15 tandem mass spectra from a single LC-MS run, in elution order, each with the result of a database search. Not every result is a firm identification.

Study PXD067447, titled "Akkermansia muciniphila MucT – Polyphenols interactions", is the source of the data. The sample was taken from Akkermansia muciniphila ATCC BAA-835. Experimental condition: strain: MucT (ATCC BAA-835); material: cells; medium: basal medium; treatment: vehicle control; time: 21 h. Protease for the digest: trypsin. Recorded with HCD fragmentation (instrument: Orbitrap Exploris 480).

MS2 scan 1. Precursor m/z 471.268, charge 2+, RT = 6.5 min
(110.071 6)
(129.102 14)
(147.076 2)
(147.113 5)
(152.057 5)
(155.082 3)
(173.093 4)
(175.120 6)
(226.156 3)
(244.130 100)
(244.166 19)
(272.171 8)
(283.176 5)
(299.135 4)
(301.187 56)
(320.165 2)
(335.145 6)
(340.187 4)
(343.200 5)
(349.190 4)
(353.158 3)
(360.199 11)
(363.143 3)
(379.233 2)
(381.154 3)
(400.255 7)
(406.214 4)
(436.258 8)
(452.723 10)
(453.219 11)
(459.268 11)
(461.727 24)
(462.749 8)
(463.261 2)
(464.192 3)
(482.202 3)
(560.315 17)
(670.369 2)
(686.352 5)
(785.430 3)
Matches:
  RVPAGQSAR - 0.80
Marked peaks: 175.120: y1 | 462.749: precursor-17^2+ | 686.352: y7 | 785.430: y8

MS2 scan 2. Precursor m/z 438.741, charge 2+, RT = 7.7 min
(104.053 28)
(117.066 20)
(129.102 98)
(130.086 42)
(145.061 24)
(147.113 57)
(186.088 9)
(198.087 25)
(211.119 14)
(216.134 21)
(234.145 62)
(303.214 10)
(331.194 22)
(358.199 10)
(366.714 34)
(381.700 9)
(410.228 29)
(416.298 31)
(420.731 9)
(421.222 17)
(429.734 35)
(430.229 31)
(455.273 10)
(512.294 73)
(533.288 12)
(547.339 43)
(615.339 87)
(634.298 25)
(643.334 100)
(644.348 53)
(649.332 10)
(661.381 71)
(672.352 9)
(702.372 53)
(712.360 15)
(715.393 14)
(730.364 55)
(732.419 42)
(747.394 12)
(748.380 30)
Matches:
  ARINGMSK - 0.95
Share of listed intensity explained: 59% | Cleavages seen: 5 of 7
Marked peaks: 104.053: imm M | 129.102: y1-18 | 130.086: y1-17 | 147.113: y1 | 211.119: b2-17 | 216.134: y2-18 | 234.145: y2 | 429.734: precursor-18^2+ | 430.229: precursor-17^2+ | 455.273: b4 | 512.294: b5 | 615.339: a6 | 643.334: b6 | 649.332: y6 | 702.372: a7 | 712.360: b7-18 | 730.364: b7
Likely interfering peptide: GSANMIRK, charge 2, m/z 438.74; its peaks: 145.061: b2 | 303.214: y2 | 416.298: y3 | 547.339: y4 | 661.381: y5 | 732.419: y6

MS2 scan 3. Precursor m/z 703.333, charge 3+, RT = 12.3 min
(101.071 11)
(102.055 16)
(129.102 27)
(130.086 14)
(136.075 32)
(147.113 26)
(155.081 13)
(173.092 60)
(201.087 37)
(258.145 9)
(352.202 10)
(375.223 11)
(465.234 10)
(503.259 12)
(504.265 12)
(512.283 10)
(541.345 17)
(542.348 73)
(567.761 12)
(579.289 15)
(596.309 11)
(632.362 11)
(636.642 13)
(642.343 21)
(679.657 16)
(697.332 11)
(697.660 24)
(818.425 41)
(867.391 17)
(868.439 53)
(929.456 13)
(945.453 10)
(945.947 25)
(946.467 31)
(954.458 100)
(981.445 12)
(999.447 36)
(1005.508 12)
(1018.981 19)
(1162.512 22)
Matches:
  AEGDLRENGGYQDAKEVEK - 0.99
Share of listed intensity explained: 76% | Cleavages seen: 11 of 18
Marked peaks: 101.071: imm Q | 102.055: imm E | 129.102: y1-18 | 130.086: y1-17 | 136.075: imm Y | 147.113: y1 | 173.092: a2 | 201.087: b2 | 258.145: y2-18 | 352.202: y6^2+ | 375.223: y3 | 465.234: y8-17^2+ | 504.265: y4 | 632.362: y5 | 636.642: y17^3+ | 679.657: y18^3+ | 697.332: precursor-18^3+ | 697.660: precursor-17^3+ | 818.425: y7 | 867.391: b16^2+ | 868.439: y15^2+ | 929.456: y8-17 | 945.453: y17-18^2+ | 945.947: y17-17^2+ | 954.458: y17^2+ | 981.445: b18^2+ | 999.447: b10 | 1018.981: y18^2+ | 1162.512: b11

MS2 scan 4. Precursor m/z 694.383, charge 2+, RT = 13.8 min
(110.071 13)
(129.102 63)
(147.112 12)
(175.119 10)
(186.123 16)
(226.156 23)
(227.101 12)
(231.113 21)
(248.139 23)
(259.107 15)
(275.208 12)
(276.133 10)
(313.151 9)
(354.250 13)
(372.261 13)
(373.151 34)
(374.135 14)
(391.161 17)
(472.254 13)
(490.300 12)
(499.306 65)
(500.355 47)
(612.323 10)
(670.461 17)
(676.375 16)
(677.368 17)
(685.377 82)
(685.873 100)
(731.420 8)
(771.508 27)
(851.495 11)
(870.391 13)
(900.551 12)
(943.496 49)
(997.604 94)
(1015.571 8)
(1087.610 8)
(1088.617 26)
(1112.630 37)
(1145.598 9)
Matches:
  QFDPETGLPKKK - 0.98
Share of listed intensity explained: 76% | Cleavages seen: 8 of 11
Marked peaks: 129.102: y1-18 | 147.112: y1 | 226.156: internal PK | 227.101: internal PE | 248.139: a2 | 259.107: b2-17 | 275.208: y2 | 276.133: b2 | 354.250: internal PKK | 373.151: b3-18 | 374.135: b3-17 | 391.161: b3 | 490.300: y9-18^2+ | 499.306: y9^2+ | 500.355: y4 | 612.323: b11-18^2+ | 670.461: y6 | 685.377: precursor-18^2+ | 685.873: precursor-17^2+ | 771.508: y7 | 870.391: b8-18 | 900.551: y8 | 997.604: y9 | 1112.630: y10

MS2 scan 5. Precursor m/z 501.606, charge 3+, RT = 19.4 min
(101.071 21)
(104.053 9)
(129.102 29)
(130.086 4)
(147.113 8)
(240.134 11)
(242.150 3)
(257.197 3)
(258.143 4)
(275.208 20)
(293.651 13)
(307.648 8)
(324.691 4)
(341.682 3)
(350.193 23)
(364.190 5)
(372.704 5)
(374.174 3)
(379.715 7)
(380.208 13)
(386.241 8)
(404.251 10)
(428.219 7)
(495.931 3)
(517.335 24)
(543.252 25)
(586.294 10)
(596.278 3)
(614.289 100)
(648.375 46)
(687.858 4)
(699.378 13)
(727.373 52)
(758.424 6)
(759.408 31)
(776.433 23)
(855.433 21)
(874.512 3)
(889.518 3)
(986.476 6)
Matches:
  AGREEALQMLEKK - 0.99
Share of listed intensity explained: 91% | Cleavages seen: 8 of 12
Marked peaks: 101.071: a2 | 104.053: imm M | 129.102: y1-18 | 130.086: y1-17 | 147.113: y1 | 240.134: internal EK-18 | 242.150: internal LQ | 257.197: y2-18 | 258.143: internal EK | 275.208: y2 | 307.648: b6^2+ | 324.691: y5^2+ | 364.190: b7^2+ | 374.174: internal MLE | 379.715: y6-18^2+ | 380.208: y6-17^2+ | 386.241: y3-18 | 404.251: y3 | 428.219: b8^2+ | 495.931: precursor-17^3+ | 517.335: y4 | 543.252: b5 | 586.294: a6 | 596.278: b6-18 | 614.289: b6 | 648.375: y5 | 699.378: a7 | 727.373: b7 | 758.424: y6-18 | 759.408: y6-17 | 776.433: y6 | 855.433: b8 | 889.518: y7 | 986.476: b9

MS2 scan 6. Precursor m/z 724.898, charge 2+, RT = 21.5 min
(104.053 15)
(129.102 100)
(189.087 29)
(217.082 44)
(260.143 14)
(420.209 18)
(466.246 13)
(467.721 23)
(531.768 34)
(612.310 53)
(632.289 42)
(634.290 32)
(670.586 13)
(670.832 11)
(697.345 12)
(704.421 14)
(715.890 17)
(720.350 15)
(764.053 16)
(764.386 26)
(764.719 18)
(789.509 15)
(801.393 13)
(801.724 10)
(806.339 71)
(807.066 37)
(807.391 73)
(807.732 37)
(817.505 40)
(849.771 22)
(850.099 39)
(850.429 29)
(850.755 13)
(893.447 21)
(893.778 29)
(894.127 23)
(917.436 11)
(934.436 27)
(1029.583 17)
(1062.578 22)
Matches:
  PRLSIHLPDGSEK - 0.90
Share of listed intensity explained: 24% | Cleavages seen: 3 of 12
Marked peaks: 129.102: y1-18 | 420.209: y4 | 632.289: y6 | 704.421: b6 | 715.890: precursor-18^2+ | 789.509: a7 | 817.505: b7 | 1029.583: b9

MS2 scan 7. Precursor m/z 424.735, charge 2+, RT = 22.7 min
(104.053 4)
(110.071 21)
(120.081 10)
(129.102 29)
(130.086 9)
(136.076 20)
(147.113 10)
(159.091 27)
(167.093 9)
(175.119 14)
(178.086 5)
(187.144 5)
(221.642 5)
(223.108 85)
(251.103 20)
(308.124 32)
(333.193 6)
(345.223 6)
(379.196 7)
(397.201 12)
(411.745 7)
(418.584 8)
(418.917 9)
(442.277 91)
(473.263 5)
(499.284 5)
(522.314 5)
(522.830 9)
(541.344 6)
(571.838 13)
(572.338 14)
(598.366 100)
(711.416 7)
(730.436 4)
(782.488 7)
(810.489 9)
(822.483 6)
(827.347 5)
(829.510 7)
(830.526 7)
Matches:
  SYGVPGLR - 0.99
Share of listed intensity explained: 58% | Cleavages seen: 5 of 7
Marked peaks: 136.076: imm Y | 175.119: y1 | 221.642: y4^2+ | 223.108: a2 | 251.103: b2 | 308.124: b3 | 345.223: y3 | 442.277: y4 | 541.344: y5 | 598.366: y6

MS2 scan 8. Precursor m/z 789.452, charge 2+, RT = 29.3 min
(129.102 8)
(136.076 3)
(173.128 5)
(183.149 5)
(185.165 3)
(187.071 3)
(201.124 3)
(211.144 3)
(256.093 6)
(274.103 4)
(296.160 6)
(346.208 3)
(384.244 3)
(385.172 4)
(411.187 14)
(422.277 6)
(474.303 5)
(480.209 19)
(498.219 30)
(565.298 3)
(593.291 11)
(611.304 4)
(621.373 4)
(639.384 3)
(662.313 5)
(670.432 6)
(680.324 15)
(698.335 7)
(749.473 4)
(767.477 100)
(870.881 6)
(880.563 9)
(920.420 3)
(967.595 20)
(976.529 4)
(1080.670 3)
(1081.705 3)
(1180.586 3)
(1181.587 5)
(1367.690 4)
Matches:
  [-17.0265]-QIADSLSIPPVKAGAK - 0.99
Share of listed intensity explained: 81% | Cleavages seen: 8 of 15
Marked peaks: 129.102: y1-18 | 183.149: internal IP-28 | 187.071: internal AD | 201.124: y2-17 | 211.144: internal IP | 256.093: internal ADS-18 | 274.103: internal ADS | 296.160: b3 | 346.208: y4 | 384.244: y8^2+ | 411.187: b4 | 422.277: internal PPVK | 474.303: y5 | 480.209: b5-18 | 498.219: b5 | 593.291: b6-18 | 611.304: b6 | 680.324: b7-18 | 698.335: b7 | 767.477: y8 | 880.563: y9 | 967.595: y10 | 1080.670: y11

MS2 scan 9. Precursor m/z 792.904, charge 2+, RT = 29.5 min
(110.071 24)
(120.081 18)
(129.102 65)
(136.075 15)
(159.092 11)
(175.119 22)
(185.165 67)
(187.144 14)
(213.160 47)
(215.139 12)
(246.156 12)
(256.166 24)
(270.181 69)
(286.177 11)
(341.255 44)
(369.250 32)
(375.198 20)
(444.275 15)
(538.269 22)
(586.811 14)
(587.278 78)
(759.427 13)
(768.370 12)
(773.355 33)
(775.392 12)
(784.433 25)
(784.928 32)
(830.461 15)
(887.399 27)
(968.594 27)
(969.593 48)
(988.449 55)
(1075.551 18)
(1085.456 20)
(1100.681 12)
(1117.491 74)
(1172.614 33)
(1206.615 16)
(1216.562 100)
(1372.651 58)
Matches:
  IVGVVETNWPDEAR - 0.99
Share of listed intensity explained: 61% | Cleavages seen: 11 of 13
Marked peaks: 159.092: imm W | 175.119: y1 | 185.165: a2 | 213.160: b2 | 246.156: y2 | 256.166: internal VGV | 270.181: b3 | 341.255: a4 | 369.250: b4 | 375.198: y3 | 587.278: y5 | 773.355: y6 | 887.399: y7 | 988.449: y8 | 1117.491: y9 | 1216.562: y10 | 1372.651: y12

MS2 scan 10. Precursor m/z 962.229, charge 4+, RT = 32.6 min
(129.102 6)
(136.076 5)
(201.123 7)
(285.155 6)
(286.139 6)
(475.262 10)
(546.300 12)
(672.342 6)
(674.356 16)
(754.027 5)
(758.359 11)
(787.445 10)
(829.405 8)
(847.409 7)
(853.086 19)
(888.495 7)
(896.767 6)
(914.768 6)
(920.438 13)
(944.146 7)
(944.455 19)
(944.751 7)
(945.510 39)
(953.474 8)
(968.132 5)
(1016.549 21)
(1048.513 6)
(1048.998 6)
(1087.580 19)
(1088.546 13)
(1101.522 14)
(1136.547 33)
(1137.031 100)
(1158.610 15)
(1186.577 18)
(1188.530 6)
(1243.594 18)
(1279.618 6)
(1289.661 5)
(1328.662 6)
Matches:
  ALSPDERNRFHSAKAWNDYINAMAAAGTLQAGGVSR - 0.90
Share of listed intensity explained: 50% | Cleavages seen: 13 of 35
Marked peaks: 136.076: imm Y | 201.123: internal LS | 285.155: internal AGGV | 475.262: y5 | 546.300: y6 | 672.342: y15-17^2+ | 674.356: y7 | 787.445: y8 | 829.405: b21^3+ | 853.086: b22^3+ | 888.495: y9 | 896.767: b23^3+ | 920.438: b24^3+ | 945.510: y10 | 1016.549: y11 | 1048.513: b18^2+ | 1087.580: y12 | 1158.610: y13 | 1186.577: b10 | 1243.594: b21^2+ | 1289.661: y14

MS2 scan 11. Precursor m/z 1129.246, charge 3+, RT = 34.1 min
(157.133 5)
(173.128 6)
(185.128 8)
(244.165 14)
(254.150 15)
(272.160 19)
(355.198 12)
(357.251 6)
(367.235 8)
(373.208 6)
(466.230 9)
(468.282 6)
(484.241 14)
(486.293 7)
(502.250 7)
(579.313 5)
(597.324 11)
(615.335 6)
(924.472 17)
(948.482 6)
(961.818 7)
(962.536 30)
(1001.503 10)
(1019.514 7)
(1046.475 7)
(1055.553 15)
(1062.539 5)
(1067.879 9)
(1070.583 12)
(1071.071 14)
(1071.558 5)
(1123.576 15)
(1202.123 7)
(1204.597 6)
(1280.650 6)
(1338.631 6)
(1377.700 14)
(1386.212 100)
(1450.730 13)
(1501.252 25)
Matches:
  IASITEPNGTFDTDKRTLLAGEPVTVSFSYR - 0.90
Share of listed intensity explained: 71% | Cleavages seen: 10 of 30
Marked peaks: 157.133: a2 | 185.128: b2 | 244.165: a3 | 254.150: b3-18 | 272.160: b3 | 367.235: b4-18 | 468.282: b5-18 | 486.293: b5 | 597.324: b6-18 | 615.335: b6 | 924.472: b17^2+ | 962.536: y17^2+ | 1055.553: y9 | 1067.879: y29^3+ | 1070.583: y19^2+ | 1123.576: precursor-17^3+ | 1280.650: y23^2+ | 1377.700: y25-17^2+ | 1386.212: y25^2+ | 1450.730: y26^2+ | 1501.252: y27^2+
Likely interfering peptide: TAENANKTDTPEYAEAIDTFNAANGYQLEPK, charge 3, m/z 1129.53; its peaks: 373.208: y3 | 948.482: y8 | 1019.514: y9 | 1046.475: b10 | 1204.597: y11

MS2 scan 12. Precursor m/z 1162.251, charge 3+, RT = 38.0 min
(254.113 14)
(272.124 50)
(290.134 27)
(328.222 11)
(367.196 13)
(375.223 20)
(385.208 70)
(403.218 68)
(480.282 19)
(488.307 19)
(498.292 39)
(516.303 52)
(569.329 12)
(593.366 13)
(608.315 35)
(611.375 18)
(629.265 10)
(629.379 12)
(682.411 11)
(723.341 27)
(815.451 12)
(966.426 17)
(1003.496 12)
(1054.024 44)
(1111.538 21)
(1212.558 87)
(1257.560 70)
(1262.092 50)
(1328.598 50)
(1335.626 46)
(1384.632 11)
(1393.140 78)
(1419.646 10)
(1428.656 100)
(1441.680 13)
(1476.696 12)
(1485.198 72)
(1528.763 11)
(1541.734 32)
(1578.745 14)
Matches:
  TSTIILADFVTTDTGTGIVHIAPGHGADDYNVGR - 0.99
Share of listed intensity explained: 57% | Cleavages seen: 15 of 33
Marked peaks: 272.124: b3-18 | 290.134: b3 | 328.222: internal TII | 375.223: a4 | 385.208: b4-18 | 403.218: b4 | 488.307: a5 | 498.292: b5-18 | 516.303: b5 | 608.315: y5 | 611.375: b6-18 | 629.379: b6 | 682.411: b7-18 | 723.341: y6 | 815.451: b8 | 966.426: y9 | 1003.496: y20^2+ | 1054.024: y21^2+ | 1111.538: y22^2+ | 1257.560: y12 | 1328.598: y13 | 1384.632: y27-17^2+ | 1441.680: y14 | 1476.696: y29-17^2+ | 1578.745: y15

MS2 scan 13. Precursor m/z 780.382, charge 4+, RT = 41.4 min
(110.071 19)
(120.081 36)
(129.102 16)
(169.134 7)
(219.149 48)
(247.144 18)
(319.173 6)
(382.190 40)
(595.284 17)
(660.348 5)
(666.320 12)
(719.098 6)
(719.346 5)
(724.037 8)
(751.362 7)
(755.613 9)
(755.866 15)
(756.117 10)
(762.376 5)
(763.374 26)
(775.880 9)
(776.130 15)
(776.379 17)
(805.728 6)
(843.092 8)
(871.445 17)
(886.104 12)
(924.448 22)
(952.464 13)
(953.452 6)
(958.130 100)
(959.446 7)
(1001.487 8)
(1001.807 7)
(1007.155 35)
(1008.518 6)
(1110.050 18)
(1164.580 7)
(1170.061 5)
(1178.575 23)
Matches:
  VFTDELEDLARTQIRDVCNHPAFEGSR - 0.90
Share of listed intensity explained: 82% | Cleavages seen: 12 of 26
Marked peaks: 110.071: imm H | 120.081: imm F | 219.149: a2 | 247.144: b2 | 319.173: y3 | 382.190: y7^2+ | 595.284: y5 | 666.320: y6 | 724.037: y19^3+ | 751.362: b13-17^2+ | 755.613: y26^4+ | 755.866: y26^4+ iso1 | 756.117: y26^4+ iso2 | 762.376: y20^3+ | 763.374: y7 | 775.880: precursor-18^4+ | 776.130: precursor-17^4+ | 776.379: precursor-17^4+ iso1 | 843.092: y22^3+ | 886.104: y23^3+ | 924.448: y24^3+ | 958.130: y25^3+ | 1007.155: y26^3+ | 1110.050: b19^2+ | 1170.061: b20-17^2+ | 1178.575: b20^2+

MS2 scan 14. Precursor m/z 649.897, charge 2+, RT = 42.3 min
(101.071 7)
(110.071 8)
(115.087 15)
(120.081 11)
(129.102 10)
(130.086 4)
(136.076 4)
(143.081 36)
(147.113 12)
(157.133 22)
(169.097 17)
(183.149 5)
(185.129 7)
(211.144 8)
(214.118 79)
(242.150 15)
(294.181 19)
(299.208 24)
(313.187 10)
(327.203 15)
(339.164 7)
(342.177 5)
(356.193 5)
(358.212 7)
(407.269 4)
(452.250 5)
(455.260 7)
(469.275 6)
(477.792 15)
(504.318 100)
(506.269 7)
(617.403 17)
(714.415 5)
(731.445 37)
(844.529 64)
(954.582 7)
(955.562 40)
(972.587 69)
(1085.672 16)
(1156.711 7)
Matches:
  AAAIQLNLPLFK - 0.99
Share of listed intensity explained: 90% | Cleavages seen: 10 of 11
Marked peaks: 101.071: imm Q | 115.087: a2 | 120.081: imm F | 129.102: y1-18 | 130.086: y1-17 | 143.081: b2 | 147.113: y1 | 157.133: internal AI-28 | 183.149: internal LP-28 | 185.129: internal AI | 211.144: internal LP | 214.118: b3 | 242.150: internal IQ | 294.181: y2 | 299.208: a4 | 313.187: internal AIQ | 327.203: b4 | 356.193: internal QLN | 358.212: internal PLF | 407.269: y3 | 455.260: b5 | 469.275: internal IQLN | 504.318: y4 | 617.403: y5 | 714.415: y6-17 | 731.445: y6 | 844.529: y7 | 955.562: y8-17 | 972.587: y8 | 1085.672: y9 | 1156.711: y10

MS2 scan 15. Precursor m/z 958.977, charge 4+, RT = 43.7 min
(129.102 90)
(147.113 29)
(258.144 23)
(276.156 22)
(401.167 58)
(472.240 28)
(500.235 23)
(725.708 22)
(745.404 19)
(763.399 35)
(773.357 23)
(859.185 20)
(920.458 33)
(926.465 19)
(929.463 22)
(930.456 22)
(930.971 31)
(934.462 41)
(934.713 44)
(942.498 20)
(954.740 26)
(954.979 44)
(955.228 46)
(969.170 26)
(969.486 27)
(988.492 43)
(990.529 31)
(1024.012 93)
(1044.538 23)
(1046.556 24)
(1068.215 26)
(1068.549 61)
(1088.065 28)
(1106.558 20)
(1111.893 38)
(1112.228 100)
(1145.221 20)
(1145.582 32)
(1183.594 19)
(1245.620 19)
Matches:
  VGEDVMANLKQACADLKADAANDQTTLAERAPFVEK - 0.90
Share of listed intensity explained: 65% | Cleavages seen: 13 of 35
Marked peaks: 129.102: a2 | 147.113: y1 | 258.144: a3 | 276.156: y2 | 401.167: b4 | 472.240: a5 | 500.235: b5 | 725.708: y20^3+ | 745.404: y13^2+ | 763.399: y21^3+ | 773.357: b15^2+ | 920.458: b18-18^2+ | 929.463: b18^2+ | 930.971: y17^2+ | 988.492: y18^2+ | 1024.012: y19^2+ | 1044.538: y29^3+ | 1046.556: y9 | 1068.215: y30^3+ | 1068.549: y30^3+ iso1 | 1088.065: y20^2+ | 1111.893: y31^3+ | 1112.228: y31^3+ iso1